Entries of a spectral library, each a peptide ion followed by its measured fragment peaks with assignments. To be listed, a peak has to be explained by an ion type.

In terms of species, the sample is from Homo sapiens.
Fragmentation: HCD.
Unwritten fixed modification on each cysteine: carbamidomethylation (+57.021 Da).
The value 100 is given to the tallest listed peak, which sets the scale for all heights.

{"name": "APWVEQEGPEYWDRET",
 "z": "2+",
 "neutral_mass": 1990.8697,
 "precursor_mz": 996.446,
 "peaks": [[101.071, 5, "imm Q"], [102.055, 8, "y1-H2O"], [136.076, 10, "imm Y"], [141.102, 52, "a2"], [155.082, 5, "int(GP)"], [159.092, 100, "imm W"], [169.097, 51, "b2"], [199.108, 6, "int(PE-CO)"], [227.103, 9, "int(PE)"], [240.098, 9, "int(EQ-H2O)"], [256.145, 33, "int(PW-CO)"], [258.109, 8, "int(EQ)"], [258.160, 20, "int(WV-CO)"], [284.125, 4, "int(EGP)"], [284.140, 62, "int(PW)"], [286.155, 8, "int(WV)"], [337.166, 5, "b3-H2O"], [355.177, 70, "b3"], [357.177, 5, "int(VEQ)"], [383.208, 23, "int(PWV)"], [390.166, 4, "int(PEY)"], [405.210, 39, "y3"], [415.198, 4, "int(WVE)"], [426.251, 16, "a4"], [454.245, 18, "b4"], [512.251, 10, "int(PWVE)"], [520.236, 13, "y4"], [583.288, 8, "b5"], [640.310, 4, "int(PWVEQ)"], [706.317, 16, "y5"], [840.388, 4, "b7"], [869.379, 17, "y6"], [1095.475, 19, "y8"], [1152.497, 53, "y9"], [1263.538, 5, "y10-H2O"], [1281.542, 17, "y10"], [1392.577, 10, "y11-NH3"], [1393.580, 11, "y11-NH3 iso1"], [1409.601, 14, "y11"], [1520.644, 5, "y12-H2O"], [1538.643, 24, "y12"], [1637.709, 16, "y13"]]}
Posterior probability: 99%

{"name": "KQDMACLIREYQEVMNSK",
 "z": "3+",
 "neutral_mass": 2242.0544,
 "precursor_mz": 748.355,
 "peaks": [[120.081, 19, "b2-H2O^2"], [129.103, 87, "y1-H2O"], [130.087, 19, "y1-NH3"], [136.076, 70, "imm Y"], [147.113, 25, "y1"], [216.135, 15, "y2-H2O"], [234.145, 61, "y2"], [240.098, 14, "int(QE-H2O)"], [246.091, 12, "int(MN)"], [258.109, 16, "int(QE)"], [292.129, 20, "int(YQ)"], [331.162, 29, "y3-NH3"], [348.188, 76, "y3"], [357.176, 11, "int(QEV)"], [403.161, 12, "int(EYQ-H2O)"], [421.174, 10, "int(EYQ)"], [462.203, 13, "y4-NH3"], [479.229, 100, "y4"], [574.270, 10, "b5"], [578.297, 62, "y5"], [689.332, 19, "y6-H2O"], [707.341, 68, "y6"], [818.372, 34, "y7-NH3"], [835.400, 19, "y7"], [960.469, 38, "b8"], [981.436, 13, "y8-NH3"], [998.460, 45, "y8"], [1109.505, 10, "y9-H2O"], [1127.507, 21, "y9"]]}
Posterior probability: 99%

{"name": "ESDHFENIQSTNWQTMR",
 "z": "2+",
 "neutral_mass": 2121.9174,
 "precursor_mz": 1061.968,
 "peaks": [[110.072, 37, "imm H"], [175.119, 31, "y1"], [216.098, 9, "int(QS)"], [285.135, 13, "int(HF)"], [306.160, 10, "y2"], [407.207, 27, "y3"], [441.173, 31, "a4"], [451.158, 32, "b4-H2O"], [469.168, 60, "b4"], [535.267, 25, "y4"], [588.242, 26, "a5"], [598.226, 19, "b5-H2O"], [616.236, 52, "b5"], [721.343, 16, "y5"], [727.269, 21, "b6-H2O"], [745.278, 35, "b6"], [835.386, 18, "y6"], [841.308, 19, "b7-H2O"], [859.320, 40, "b7"], [896.414, 20, "y14^2"], [936.439, 20, "y7"], [944.411, 9, "a8"], [953.931, 10, "y15^2"], [954.393, 19, "b8-H2O"], [972.404, 34, "b8"], [1023.467, 64, "y8"], [1052.960, 66, "precursor-H2O^2"], [1053.459, 100, "precursor-NH3^2"], [1082.453, 7, "b9-H2O"], [1100.464, 15, "b9"], [1134.497, 13, "y9-NH3"], [1151.527, 78, "y9"], [1264.613, 34, "y10"], [1378.654, 50, "y11"], [1507.699, 52, "y12"], [1654.768, 35, "y13"]]}
Posterior probability: 99%